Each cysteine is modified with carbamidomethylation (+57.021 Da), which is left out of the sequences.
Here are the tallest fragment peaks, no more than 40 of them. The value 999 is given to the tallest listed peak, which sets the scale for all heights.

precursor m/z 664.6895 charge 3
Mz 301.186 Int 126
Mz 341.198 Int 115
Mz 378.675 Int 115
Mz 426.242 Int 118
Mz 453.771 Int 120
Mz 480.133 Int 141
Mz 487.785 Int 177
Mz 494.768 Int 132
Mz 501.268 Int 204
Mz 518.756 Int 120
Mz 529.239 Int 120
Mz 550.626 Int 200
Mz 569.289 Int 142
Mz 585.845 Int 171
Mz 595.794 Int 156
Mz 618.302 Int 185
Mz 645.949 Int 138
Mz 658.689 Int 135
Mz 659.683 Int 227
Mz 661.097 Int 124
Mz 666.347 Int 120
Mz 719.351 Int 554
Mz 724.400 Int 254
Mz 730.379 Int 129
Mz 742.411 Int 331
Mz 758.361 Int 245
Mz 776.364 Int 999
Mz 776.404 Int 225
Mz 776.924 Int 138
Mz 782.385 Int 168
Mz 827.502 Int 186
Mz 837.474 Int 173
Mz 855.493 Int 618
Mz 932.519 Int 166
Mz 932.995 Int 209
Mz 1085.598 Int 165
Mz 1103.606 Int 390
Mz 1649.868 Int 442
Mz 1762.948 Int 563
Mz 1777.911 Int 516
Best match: AKEVVNTIFTIGTQEWR
Confidence: fairly high
Elemental formula: C90H142N24O27 | Theoretical neutral mass: 1991.0476 Da | Cleavages seen: 6 of 16 | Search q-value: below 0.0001 | Neutral mass: 1991.047 Da
Peak identities:
Mz 301.186 Int 126 = a3
Mz 341.198 Int 115 = ?
Mz 378.675 Int 115 = ?
Mz 426.242 Int 118 = ?
Mz 453.771 Int 120 = ?
Mz 480.133 Int 141 = ?
Mz 487.785 Int 177 = ?
Mz 494.768 Int 132 = ?
Mz 501.268 Int 204 = ?
Mz 518.756 Int 120 = ?
Mz 529.239 Int 120 = ?
Mz 550.626 Int 200 = ?
Mz 569.289 Int 142 = y9(2+)
Mz 585.845 Int 171 = ?
Mz 595.794 Int 156 = ?
Mz 618.302 Int 185 = y4
Mz 645.949 Int 138 = ?
Mz 658.689 Int 135 = precursor-H2O(3+)
Mz 659.683 Int 227 = ?
Mz 661.097 Int 124 = ?
Mz 666.347 Int 120 = ?
Mz 719.351 Int 554 = y5
Mz 724.400 Int 254 = b7-H2O
Mz 730.379 Int 129 = ?
Mz 742.411 Int 331 = b7
Mz 758.361 Int 245 = y6-H2O
Mz 776.364 Int 999 = y6
Mz 776.404 Int 225 = ?
Mz 776.924 Int 138 = ?
Mz 782.385 Int 168 = ?
Mz 827.502 Int 186 = a8
Mz 837.474 Int 173 = b8-H2O
Mz 855.493 Int 618 = b8
Mz 932.519 Int 166 = ?
Mz 932.995 Int 209 = ?
Mz 1085.598 Int 165 = b10-H2O
Mz 1103.606 Int 390 = b10
Mz 1649.868 Int 442 = ?
Mz 1762.948 Int 563 = ?
Mz 1777.911 Int 516 = ?

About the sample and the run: Species sampled: Flavobacterium johnsoniae. The study asks what the TamA-like lipoprotein TamL does in the Bacteroidota Flavobacterium johnsoniae, using an IPTG-controlled TamL depletion strain. Cells were grown with IPTG (TamL expressed) or without it (TamL depleted), and outer membrane fractions and outer membrane vesicles were compared by label-free proteomics, with lipidomics and pull-downs as further analyses. Sample conditions: medium: CYE medium. Protease: trypsin. Acquisition instrument: timsTOF Pro.